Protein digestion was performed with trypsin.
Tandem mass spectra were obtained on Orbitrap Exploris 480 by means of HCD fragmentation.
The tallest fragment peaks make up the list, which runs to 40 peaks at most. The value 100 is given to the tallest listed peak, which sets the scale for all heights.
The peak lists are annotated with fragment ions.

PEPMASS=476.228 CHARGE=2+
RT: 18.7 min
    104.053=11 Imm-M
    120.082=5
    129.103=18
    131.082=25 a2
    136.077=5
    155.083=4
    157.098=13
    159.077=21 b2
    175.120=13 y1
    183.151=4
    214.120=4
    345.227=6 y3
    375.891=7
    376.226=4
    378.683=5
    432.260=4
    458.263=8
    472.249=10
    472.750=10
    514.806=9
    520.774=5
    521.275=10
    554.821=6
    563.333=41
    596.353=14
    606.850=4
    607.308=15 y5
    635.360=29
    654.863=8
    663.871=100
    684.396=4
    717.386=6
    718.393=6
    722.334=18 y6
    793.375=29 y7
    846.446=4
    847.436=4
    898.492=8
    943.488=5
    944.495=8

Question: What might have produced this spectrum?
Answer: SAADMMGIR, probability 99%

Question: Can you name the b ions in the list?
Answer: b2.